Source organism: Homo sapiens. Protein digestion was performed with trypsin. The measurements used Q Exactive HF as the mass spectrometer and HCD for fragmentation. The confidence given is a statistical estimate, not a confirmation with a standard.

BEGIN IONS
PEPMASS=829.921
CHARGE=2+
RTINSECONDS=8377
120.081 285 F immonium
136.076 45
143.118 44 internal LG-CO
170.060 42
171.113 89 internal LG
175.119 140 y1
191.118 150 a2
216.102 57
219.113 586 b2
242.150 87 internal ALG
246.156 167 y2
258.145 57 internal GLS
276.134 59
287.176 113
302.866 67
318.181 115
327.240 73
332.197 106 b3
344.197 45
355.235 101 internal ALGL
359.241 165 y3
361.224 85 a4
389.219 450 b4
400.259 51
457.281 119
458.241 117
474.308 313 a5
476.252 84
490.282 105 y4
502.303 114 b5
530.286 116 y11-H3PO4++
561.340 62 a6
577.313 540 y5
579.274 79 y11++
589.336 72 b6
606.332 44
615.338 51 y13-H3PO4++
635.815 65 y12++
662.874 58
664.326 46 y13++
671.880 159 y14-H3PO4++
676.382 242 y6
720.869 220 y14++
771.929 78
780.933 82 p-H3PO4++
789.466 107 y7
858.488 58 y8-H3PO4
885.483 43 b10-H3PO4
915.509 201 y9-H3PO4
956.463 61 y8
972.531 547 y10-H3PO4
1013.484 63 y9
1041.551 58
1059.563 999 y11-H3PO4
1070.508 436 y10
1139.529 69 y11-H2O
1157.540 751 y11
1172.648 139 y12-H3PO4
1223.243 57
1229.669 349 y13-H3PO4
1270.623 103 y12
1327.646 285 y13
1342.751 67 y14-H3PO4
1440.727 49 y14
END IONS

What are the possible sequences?
FALGLSGGS(ph)LVSMLAR
Confidence in the match: secure, 99%